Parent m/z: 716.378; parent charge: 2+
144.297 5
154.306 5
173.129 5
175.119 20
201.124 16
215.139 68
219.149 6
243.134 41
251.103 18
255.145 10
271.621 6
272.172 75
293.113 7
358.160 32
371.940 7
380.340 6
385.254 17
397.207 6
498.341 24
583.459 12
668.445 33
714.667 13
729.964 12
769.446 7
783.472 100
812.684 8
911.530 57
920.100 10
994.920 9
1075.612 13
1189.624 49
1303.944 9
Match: LEDYQDAVIIPR
Certainty: very strong
Other contenders: none found
Mods: none | Share of listed intensity explained: 75% | Backbone bonds with an ion: 9 of 11 | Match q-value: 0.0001 | Taxon: Mus musculus | Measured neutral mass: 1430.741 Da | Stretches of unproven order: L1-E2, A7-V8
Matched peaks:
y1 +R 175.12
y2 +P 272.17
y3 +I 385.25
y4 +I 498.34
y6 +AV 668.45
y7 +D 783.47
y8 +Q 911.53
y10 +DY 1189.62
b2 +LE 243.13
b3 +D 358.16
y2-NH3 255.15
a2 215.14

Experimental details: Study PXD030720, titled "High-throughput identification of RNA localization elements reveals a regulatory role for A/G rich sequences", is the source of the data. Species: Mus musculus. Experimental condition: material: RNA pull-down eluate from differentiated neuronal cell lysate; extract: desthiobiotinylated RNA affinity purification. The digest was prepared with trypsin. The experiment used Q Exactive HF as its mass spectrometer. Multiply charged fragments may be listed at their singly charged m/z, since the data were charge-deconvoluted.